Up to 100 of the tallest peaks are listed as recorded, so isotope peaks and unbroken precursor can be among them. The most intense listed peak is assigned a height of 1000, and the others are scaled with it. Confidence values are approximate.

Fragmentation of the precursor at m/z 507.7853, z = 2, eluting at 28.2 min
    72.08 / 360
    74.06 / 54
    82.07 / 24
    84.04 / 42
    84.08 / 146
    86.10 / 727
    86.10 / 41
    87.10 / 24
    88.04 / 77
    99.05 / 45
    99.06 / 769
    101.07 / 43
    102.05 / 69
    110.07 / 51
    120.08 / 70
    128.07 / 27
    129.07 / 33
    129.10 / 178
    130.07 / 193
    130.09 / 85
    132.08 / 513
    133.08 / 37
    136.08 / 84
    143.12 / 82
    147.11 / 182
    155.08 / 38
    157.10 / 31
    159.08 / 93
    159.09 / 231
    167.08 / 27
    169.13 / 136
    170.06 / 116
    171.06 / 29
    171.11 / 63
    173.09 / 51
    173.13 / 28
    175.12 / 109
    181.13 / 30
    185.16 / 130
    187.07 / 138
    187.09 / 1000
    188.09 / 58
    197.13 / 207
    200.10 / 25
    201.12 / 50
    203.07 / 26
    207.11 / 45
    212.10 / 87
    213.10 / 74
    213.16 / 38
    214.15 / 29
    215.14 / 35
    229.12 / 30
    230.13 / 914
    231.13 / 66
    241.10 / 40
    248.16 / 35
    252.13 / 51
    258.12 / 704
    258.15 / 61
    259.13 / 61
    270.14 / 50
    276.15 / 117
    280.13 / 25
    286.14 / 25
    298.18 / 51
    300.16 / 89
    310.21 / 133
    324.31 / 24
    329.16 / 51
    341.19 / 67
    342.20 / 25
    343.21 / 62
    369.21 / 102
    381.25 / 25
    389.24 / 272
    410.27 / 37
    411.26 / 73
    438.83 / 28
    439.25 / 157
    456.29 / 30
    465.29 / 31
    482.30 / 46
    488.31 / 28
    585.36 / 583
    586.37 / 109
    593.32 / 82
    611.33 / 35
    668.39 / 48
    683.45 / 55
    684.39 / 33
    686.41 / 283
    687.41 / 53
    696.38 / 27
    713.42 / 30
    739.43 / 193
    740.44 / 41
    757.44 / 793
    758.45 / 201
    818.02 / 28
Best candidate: AWATPVLEK
Match confidence: 99%
Next best: none
Monoisotopic mass: 1013.5546 Da
Precursor error: +1.4 ppm
Bonds covered: 7 of 8
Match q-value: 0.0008
Source protein: Cobalt transport protein CbiN (cbiN, E6MI82)
Position in protein: 52-60
Taxon: Pseudoramibacter alactolyticus
Peak labels: 72.08 [Imm-V]; 74.06 [Imm-T]; 84.04 [Imm-E-H2O]; 84.08 [Imm-K-NH3]; 86.10 [Imm-L/I]; 87.10 [Imm-L/I 13C]; 102.05 [Imm-E]; 129.10 [y1-H2O]; 130.09 [y1-NH3]; 147.11 [y1]; 155.08 [int. AT-H2O]; 159.09 [Imm-W]; 169.13 [int. PV-CO]; 173.09 [int. AT]; 185.16 [int. VL-CO]; 197.13 [int. PV]; 213.16 [int. VL]; 230.13 [a2]; 231.13 [a2 13C]; 252.13 [int. ATP-H2O]; 258.12 [b2]; 258.15 [y2-H2O]; 259.13 [b2 13C]; 270.14 [int. ATP]; 276.15 [y2]; 298.18 [int. TPV]; 310.21 [int. PVL]; 329.16 [b3]; 369.21 [int. ATPV]; 389.24 [y3]; 411.26 [int. TPVL]; 439.25 [int. PVLE]; 488.31 [y4]; 585.36 [y5]; 586.37 [y5 13C]; 686.41 [y6]; 687.41 [y6 13C]; 739.43 [y7-H2O]; 740.44 [y7-H2O 13C]; 757.44 [y7]; 758.45 [y7 13C]

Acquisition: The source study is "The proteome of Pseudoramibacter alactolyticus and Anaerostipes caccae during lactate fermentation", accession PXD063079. The study covers Anaerostipes caccae and Pseudoramibacter alactolyticus. Sample details: material: cells; time: mid-exponential phase. Digest: trypsin. Mass spectrometer: Q Exactive. Fragmentation method: HCD.